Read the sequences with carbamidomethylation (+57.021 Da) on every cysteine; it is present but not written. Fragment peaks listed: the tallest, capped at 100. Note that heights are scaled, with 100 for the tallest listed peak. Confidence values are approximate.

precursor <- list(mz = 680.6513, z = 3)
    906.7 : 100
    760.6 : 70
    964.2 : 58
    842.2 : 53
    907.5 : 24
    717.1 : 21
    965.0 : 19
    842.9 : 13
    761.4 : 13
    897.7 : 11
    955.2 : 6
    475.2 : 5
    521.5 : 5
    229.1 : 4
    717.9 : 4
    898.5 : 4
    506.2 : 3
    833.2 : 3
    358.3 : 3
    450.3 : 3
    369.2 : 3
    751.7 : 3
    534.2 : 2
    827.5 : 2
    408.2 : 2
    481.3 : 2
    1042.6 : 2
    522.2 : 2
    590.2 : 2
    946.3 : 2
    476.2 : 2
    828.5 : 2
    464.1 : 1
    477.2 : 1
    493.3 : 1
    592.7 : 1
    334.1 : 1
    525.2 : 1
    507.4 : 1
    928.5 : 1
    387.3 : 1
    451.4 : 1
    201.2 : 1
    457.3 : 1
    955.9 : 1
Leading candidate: IDEYSYVQNTFDDFKR
How sure: 99%
Mods: none
Chemical formula: C92H130N22O31
Calculated mass: 2038.9272 Da
Error: +2.4 ppm
Backbone bonds with an ion: 8 of 15
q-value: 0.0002
Residues whose order the peaks leave open: Y6-Q8, N9-T10, F11-D13, F14-R16
Peak labels:
b2: 229.1
b3: 358.3
y3: 450.3
y3 iso1: 451.4
y8(2+): 522.2
y11(2+): 717.1
y12-H2O(2+): 751.7
y12(2+): 760.6
y6: 827.5
y6 iso1: 828.5
y13-H2O(2+): 833.2
y13(2+): 842.2
y14-H2O(2+): 897.7
y14(2+): 906.7
y15-H2O(2+): 955.2
y15(2+): 964.2
y8: 1042.6

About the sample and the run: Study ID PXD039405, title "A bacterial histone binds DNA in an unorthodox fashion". The sample: organism: Bdellovibrio bacteriovorus; material: cells; extract: sucrose gradient top fraction (soluble cytosolic proteins); method: LTQ Orbitrap Velos, CID, 120 min stepped gradient. Proteins were cut into peptides with trypsin. Acquired with CID fragmentation. Expect fragment mass errors of up to 0.5 m/z.